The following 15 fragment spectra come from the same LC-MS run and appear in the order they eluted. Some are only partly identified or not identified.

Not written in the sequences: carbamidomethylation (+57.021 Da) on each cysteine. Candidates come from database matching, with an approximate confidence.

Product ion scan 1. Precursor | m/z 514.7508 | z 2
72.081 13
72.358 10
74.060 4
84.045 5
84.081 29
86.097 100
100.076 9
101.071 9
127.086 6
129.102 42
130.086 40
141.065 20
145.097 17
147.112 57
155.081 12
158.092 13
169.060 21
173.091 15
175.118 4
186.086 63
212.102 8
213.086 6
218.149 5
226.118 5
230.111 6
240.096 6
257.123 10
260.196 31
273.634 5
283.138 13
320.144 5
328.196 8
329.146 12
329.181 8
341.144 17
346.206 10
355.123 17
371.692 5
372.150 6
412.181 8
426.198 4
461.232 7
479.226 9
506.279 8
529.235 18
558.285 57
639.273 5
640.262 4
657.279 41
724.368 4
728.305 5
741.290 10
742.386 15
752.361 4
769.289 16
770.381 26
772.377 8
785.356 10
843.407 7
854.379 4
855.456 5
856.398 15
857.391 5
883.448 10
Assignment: ANADVPDQAK (confident, 99%)
Molecular formula: C42H69N13O17; Calculated mass: 1027.4934 Da; Bond coverage: 9 of 9; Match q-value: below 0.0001
Ions assigned: 72.081 (Imm-V) | 84.045 (Imm-Q-NH3) | 84.081 (Imm-K-NH3) | 101.071 (Imm-Q) | 129.102 (y1-H2O) | 130.086 (y1-NH3) | 147.112 (y1) | 158.092 (a2) | 169.060 (b2-NH3) | 186.086 (b2) | 218.149 (y2) | 240.096 (b3-NH3) | 257.123 (b3) | 328.196 (y3-H2O) | 329.181 (y6 2+) | 341.144 (PDQ internal) | 346.206 (y3) | 355.123 (b4-NH3) | 372.150 (b4) | 412.181 (PDQA internal) | 461.232 (y4) | 479.226 (y9 2+) | 558.285 (y5) | 772.377 (y7) | 843.407 (y8)

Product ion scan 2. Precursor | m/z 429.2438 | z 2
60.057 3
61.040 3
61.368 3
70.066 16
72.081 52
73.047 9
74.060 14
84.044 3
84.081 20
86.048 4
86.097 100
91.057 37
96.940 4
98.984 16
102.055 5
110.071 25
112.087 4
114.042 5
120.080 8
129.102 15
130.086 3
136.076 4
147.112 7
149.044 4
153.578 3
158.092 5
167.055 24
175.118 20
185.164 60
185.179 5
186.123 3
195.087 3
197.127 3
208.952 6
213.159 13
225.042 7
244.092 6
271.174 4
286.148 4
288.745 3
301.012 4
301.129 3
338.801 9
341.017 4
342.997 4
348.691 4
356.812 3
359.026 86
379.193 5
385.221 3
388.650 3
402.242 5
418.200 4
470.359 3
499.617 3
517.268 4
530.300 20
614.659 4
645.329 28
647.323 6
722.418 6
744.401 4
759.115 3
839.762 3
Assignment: LVDGAVGAR (confident, 99%)
Molecular formula: C36H64N12O12; Calculated mass: 856.4767 Da; Bond coverage: 5 of 8; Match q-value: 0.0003
Ions assigned: 72.081 (Imm-V) | 86.097 (Imm-L/I) | 112.087 (Imm-R-NH3) | 158.092 (y1-NH3) | 175.118 (y1) | 185.164 (a2) | 213.159 (b2) | 244.092 (DGA internal) | 286.148 (y3-NH3) | 385.221 (y4-NH3) | 402.242 (y4) | 530.300 (y6) | 645.329 (y7) | 744.401 (y8)

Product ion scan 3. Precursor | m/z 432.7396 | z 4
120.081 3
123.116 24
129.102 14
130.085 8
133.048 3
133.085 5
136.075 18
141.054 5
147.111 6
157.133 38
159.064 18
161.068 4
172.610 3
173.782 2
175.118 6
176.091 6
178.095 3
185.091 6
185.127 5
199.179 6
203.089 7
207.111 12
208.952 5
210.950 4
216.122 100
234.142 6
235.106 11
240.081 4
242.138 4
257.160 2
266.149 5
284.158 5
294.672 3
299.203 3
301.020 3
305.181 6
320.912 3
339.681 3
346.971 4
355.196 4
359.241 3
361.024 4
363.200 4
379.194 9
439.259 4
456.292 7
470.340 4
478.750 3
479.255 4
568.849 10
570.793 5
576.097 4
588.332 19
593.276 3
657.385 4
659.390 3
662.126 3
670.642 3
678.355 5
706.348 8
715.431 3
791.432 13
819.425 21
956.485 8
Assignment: AIYRGESLIHPSVASK (fairly confident, 90%)
Molecular formula: C77H126N22O23; Calculated mass: 1726.9366 Da; Bond coverage: 6 of 15; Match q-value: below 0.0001
Ions assigned: 129.102 (y1-H2O) | 130.085 (y1-NH3) | 136.075 (Imm-Y) | 147.111 (y1) | 157.133 (a2) | 185.127 (b2) | 234.142 (y2) | 266.149 (PSV-H2O internal) | 284.158 (PSV internal) | 294.672 (y6 2+) | 305.181 (y3) | 355.196 (PSVA internal) | 363.200 (y7 2+) | 588.332 (y6) | 791.432 (b15 2+)

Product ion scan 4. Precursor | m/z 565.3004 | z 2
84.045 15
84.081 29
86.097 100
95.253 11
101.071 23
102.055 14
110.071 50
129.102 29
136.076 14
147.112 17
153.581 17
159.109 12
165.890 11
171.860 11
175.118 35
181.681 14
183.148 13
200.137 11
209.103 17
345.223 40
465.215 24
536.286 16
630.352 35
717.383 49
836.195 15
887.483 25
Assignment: QNGLSGLDVAR (confident, 99%)
Molecular formula: C46H80N16O17; Calculated mass: 1128.5887 Da; Bond coverage: 5 of 10; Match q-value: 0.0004
Ions assigned: 84.045 (Imm-Q-NH3) | 86.097 (Imm-L/I) | 101.071 (a1) | 175.118 (y1) | 345.223 (y3) | 630.352 (y6) | 717.383 (y7) | 887.483 (y9)

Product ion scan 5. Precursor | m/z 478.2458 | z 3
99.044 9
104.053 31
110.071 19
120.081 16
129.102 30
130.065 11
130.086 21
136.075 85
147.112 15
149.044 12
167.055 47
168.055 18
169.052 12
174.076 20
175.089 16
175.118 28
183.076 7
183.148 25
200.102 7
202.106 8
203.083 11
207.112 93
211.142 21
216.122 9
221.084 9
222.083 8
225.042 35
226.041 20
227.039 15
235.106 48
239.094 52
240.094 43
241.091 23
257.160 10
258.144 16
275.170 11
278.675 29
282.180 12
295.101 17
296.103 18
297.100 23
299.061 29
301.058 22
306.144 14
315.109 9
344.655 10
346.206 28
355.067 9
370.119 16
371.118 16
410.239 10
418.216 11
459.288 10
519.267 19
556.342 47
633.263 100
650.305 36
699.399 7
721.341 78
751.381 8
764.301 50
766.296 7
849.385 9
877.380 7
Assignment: MRTEDMLPIAQK (confident, 99%)
Molecular formula: C60H105N17O19S2; Calculated mass: 1431.7214 Da; Bond coverage: 7 of 11; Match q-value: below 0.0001
Ions assigned: 104.053 (Imm-M) | 129.102 (y1-H2O) | 130.086 (y1-NH3) | 147.112 (y1) | 257.160 (y2-H2O) | 258.144 (y2-NH3) | 275.170 (y2) | 278.675 (y5 2+) | 282.180 (PIA internal) | 346.206 (y3) | 410.239 (PIAQ internal) | 459.288 (y4) | 556.342 (y5) | 633.263 (b5) | 764.301 (b6) | 849.385 (a7) | 877.380 (b7)
Probably co-isolated: AYAMTGWR, charge 2, m/z 478.22; its peaks: 175.118 (y1) | 235.106 (b2) | 306.144 (b3) | 418.216 (y3) | 519.267 (y4) | 650.305 (y5) | 721.341 (y6)

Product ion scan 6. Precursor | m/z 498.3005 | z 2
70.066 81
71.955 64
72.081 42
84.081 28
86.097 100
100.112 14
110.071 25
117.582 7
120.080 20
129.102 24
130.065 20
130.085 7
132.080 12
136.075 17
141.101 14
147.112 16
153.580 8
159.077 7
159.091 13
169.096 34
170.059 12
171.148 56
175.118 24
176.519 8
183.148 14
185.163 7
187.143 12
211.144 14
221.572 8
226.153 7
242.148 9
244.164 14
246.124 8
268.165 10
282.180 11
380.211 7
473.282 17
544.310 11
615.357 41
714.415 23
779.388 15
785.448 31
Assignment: LPAVAAAIGGR (confident, 99%)
Molecular formula: C44H78N14O12; Calculated mass: 994.5924 Da; Bond coverage: 6 of 10; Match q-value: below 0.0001
Ions assigned: 70.066 (Imm-P) | 72.081 (Imm-V) | 86.097 (Imm-L/I) | 141.101 (PA-CO internal) | 169.096 (PA internal) | 175.118 (y1) | 183.148 (a2) | 211.144 (b2) | 242.148 (AVA internal) | 268.165 (PAV internal) | 282.180 (b3) | 473.282 (y5) | 544.310 (y6) | 615.357 (y7) | 714.415 (y8) | 785.448 (y9)

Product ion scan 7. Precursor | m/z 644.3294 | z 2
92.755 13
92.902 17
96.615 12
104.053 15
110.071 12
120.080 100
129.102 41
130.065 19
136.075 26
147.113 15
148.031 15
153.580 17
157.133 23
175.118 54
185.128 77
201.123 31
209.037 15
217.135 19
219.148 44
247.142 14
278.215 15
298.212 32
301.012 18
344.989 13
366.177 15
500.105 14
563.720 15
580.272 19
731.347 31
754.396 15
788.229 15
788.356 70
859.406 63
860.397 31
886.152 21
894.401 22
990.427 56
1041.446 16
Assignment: LAIMAGPCAVER (fairly confident, 90%)
Molecular formula: C54H94N16O16S2; Calculated mass: 1286.6475 Da; Bond coverage: 5 of 11; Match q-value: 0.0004
Ions assigned: 104.053 (Imm-M) | 157.133 (a2) | 175.118 (y1) | 185.128 (b2) | 298.212 (b3) | 366.177 (y6 2+) | 731.347 (y6) | 859.406 (y8)

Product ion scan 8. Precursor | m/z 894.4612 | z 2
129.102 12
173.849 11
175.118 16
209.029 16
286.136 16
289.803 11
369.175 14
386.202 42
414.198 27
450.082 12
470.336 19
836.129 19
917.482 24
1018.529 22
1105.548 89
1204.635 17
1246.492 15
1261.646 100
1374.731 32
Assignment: AGDGLIGVSTSGNSANLVR (fairly confident, 90%)
Molecular formula: C73H126N24O28; Calculated mass: 1786.9173 Da; Bond coverage: 7 of 18; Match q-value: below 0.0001
Ions assigned: 175.118 (y1) | 386.202 (a5) | 414.198 (b5) | 917.482 (y9) | 1018.529 (y10) | 1105.548 (y11) | 1204.635 (y12) | 1261.646 (y13) | 1374.731 (y14)

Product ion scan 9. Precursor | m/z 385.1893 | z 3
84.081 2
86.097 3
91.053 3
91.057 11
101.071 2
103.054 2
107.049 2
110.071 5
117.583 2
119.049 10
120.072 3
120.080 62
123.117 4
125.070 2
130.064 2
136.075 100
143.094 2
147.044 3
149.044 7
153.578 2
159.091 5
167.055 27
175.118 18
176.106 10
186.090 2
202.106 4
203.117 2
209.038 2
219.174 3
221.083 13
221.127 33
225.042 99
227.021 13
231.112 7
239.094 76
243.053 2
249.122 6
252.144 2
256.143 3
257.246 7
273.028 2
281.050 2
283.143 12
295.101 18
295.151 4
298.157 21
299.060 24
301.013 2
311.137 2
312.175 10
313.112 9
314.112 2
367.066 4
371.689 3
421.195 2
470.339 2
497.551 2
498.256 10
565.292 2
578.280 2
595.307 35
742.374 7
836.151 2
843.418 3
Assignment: YFTFPWHR (confident, 99%)
Molecular formula: C59H72N14O11; Calculated mass: 1152.5505 Da; Bond coverage: 6 of 7; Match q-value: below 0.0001
Ions assigned: 110.071 (Imm-H) | 120.080 (Imm-F) | 136.075 (Imm-Y) | 159.091 (Imm-W) | 175.118 (y1) | 221.127 (FT-CO internal) | 231.112 (FT-H2O internal) | 249.122 (FT internal) | 283.143 (a2) | 295.151 (y2-NH3) | 298.157 (y4 2+) | 311.137 (b2) | 312.175 (y2) | 371.689 (y5 2+) | 421.195 (PWH internal) | 498.256 (y3) | 578.280 (y4-NH3) | 595.307 (y4) | 742.374 (y5) | 843.418 (y6)

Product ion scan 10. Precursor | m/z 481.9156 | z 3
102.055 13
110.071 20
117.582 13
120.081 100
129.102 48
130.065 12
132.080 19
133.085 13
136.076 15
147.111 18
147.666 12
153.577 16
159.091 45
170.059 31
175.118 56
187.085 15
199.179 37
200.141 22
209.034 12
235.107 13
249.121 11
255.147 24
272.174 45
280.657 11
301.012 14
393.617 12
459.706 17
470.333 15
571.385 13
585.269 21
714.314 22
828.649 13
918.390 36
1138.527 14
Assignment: WILIGFESGHER (fairly confident, 90%)
Molecular formula: C67H98N18O18; Calculated mass: 1442.7306 Da; Bond coverage: 4 of 11; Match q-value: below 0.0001
Ions assigned: 102.055 (Imm-E) | 110.071 (Imm-H) | 120.081 (Imm-F) | 159.091 (Imm-W) | 175.118 (y1) | 272.174 (a2) | 459.706 (y8 2+) | 585.269 (y5) | 714.314 (y6) | 918.390 (y8)

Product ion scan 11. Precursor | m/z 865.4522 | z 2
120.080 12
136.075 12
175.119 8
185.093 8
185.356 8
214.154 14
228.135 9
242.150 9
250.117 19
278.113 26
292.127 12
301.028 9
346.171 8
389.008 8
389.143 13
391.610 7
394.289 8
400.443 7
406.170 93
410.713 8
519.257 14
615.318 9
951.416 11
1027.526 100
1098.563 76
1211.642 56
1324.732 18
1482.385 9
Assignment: NYQIIAPTTWNVGPR (fairly confident, 90%)
Molecular formula: C79H120N22O22; Calculated mass: 1728.8948 Da; Bond coverage: 6 of 14; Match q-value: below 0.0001
Ions assigned: 136.075 (Imm-Y) | 175.119 (y1) | 214.154 (QI-CO internal) | 242.150 (QI internal) | 250.117 (a2) | 278.113 (b2) | 292.127 (YQ internal) | 389.143 (b3-NH3) | 406.170 (b3) | 519.257 (b4) | 615.318 (b5-NH3) | 1027.526 (y9) | 1098.563 (y10) | 1211.642 (y11) | 1324.732 (y12)

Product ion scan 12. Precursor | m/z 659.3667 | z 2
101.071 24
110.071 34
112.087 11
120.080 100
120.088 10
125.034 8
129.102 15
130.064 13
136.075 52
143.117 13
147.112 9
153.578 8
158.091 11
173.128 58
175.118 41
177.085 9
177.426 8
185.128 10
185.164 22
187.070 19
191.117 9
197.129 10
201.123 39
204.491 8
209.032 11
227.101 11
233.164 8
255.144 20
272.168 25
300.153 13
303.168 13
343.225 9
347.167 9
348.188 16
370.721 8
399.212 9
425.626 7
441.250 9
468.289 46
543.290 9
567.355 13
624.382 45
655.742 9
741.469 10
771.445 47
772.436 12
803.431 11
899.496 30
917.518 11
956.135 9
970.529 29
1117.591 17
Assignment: SLFAQFGVPVPR (confident, 99%)
Molecular formula: C63H96N16O15; Calculated mass: 1316.7241 Da; Bond coverage: 9 of 11; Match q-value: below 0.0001
Ions assigned: 101.071 (Imm-Q) | 112.087 (Imm-R-NH3) | 120.080 (Imm-F) | 158.091 (y1-NH3) | 173.128 (a2) | 175.118 (y1) | 197.129 (VP internal) | 201.123 (b2) | 255.144 (y2-NH3) | 272.168 (y2) | 347.167 (FAQ internal) | 348.188 (b3) | 468.289 (y4) | 567.355 (y5) | 624.382 (y6) | 771.445 (y7) | 899.496 (y8) | 970.529 (y9) | 1117.591 (y10)

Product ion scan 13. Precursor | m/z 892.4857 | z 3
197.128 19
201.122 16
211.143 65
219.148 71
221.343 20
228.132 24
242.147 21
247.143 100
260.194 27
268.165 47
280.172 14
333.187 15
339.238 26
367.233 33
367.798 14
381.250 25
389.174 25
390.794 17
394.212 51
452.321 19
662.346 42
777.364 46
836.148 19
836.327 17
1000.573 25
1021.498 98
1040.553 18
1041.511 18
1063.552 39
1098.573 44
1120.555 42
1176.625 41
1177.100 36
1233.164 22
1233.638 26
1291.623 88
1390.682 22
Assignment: IPLGVAGIQNSGGPDWLGGRIEEVLK (tentative, 60%)
Ions assigned: 211.143 (b2) | 260.194 (y2) | 381.250 (b4) | 1000.573 (y9) | 1098.573 (y21 2+) | 1176.625 (y23 2+) | 1233.164 (y24 2+)
Probably co-isolated: VFFVGNVMIDSLEASR, charge 2, m/z 892.45; its peaks: 247.143 (b2) | 333.187 (y3) | 394.212 (b3) | 662.346 (y6) | 1021.498 (y9) | 1291.623 (y12)

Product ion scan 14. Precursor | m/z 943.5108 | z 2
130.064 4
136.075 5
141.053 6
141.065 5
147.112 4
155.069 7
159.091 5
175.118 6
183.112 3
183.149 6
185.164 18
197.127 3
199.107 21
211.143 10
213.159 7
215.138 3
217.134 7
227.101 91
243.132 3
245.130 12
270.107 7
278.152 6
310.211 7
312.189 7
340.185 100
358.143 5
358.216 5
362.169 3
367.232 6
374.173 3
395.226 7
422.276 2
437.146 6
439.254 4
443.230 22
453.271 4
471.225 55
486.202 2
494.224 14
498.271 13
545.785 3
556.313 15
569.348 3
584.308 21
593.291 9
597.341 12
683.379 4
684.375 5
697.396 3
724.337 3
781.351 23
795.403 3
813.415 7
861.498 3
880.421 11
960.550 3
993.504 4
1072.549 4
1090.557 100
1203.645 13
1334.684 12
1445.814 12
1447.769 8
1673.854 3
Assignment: IVPEIMIPLVGMVSEMK (confident, 99%)
Molecular formula: C85H148N18O23S3; Calculated mass: 1885.0127 Da; Bond coverage: 14 of 16; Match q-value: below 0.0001
Ions assigned: 147.112 (y1) | 185.164 (a2) | 213.159 (b2) | 278.152 (y2) | 310.211 (b3) | 340.185 (PEI internal) | 358.216 (IMI internal) | 367.232 (PLVG internal) | 374.173 (EIM internal) | 439.254 (b4) | 471.225 (PEIM internal) | 494.224 (y4) | 498.271 (PLVGM internal) | 545.785 (y10 2+) | 584.308 (PEIMI internal) | 593.291 (y5) | 597.341 (PLVGMV internal) | 683.379 (b6) | 724.337 (y6) | 781.351 (y7) | 880.421 (y8) | 993.504 (y9) | 1072.549 (y10-H2O) | 1090.557 (y10) | 1203.645 (y11) | 1334.684 (y12) | 1447.769 (y13) | 1673.854 (y15)

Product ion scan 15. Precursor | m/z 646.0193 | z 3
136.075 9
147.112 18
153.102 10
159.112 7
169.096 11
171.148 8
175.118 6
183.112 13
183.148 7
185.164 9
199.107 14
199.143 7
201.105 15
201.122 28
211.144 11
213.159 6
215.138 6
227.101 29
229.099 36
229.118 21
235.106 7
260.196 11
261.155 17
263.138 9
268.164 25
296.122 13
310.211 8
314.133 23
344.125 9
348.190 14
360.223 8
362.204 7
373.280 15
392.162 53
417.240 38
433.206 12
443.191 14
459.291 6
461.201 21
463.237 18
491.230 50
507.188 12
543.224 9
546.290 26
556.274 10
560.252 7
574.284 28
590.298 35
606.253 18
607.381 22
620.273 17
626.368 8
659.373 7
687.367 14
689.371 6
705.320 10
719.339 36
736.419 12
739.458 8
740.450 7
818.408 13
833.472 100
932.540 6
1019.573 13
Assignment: IDPMYVVVSVPESFLLK (confident, 99%)
Molecular formula: C92H146N18O25S; Calculated mass: 1935.0427 Da; Bond coverage: 12 of 16; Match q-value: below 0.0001
Ions assigned: 136.075 (Imm-Y) | 147.112 (y1) | 201.122 (a2) | 229.118 (b2) | 260.196 (y2) | 296.122 (PES-H2O internal) | 314.133 (PES internal) | 344.125 (DPM internal) | 348.190 (SFL internal) | 362.204 (YVV internal) | 373.280 (y3) | 392.162 (PMY internal) | 417.240 (y7 2+) | 461.201 (PESF internal) | 491.230 (PMYV internal) | 507.188 (DPMY internal) | 574.284 (PESFL internal) | 590.298 (PMYVV internal) | 607.381 (y5) | 620.273 (b5) | 687.367 (PESFLL internal) | 719.339 (b6) | 736.419 (y6) | 818.408 (b7) | 833.472 (y7) | 932.540 (y8) | 1019.573 (y9)

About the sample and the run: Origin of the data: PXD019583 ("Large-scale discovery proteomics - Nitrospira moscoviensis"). The sample under study is from Nitrospira moscoviensis. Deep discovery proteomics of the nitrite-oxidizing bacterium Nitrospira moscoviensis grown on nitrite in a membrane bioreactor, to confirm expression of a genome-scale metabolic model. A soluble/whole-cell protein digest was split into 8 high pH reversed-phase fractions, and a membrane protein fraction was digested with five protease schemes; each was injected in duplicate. Conditions of this sample: run type: fraction series; strain: M-1; genome: NZ_CP011801.1; material: cells; medium: NOB mineral salts medium with nitrite; setting: membrane bioreactor, steady state; extract: soluble protein fraction, high pH reversed-phase fractionated; fraction: high pH fraction 8. Proteolysis was carried out with trypsin. The mass spectrometer was Q Exactive.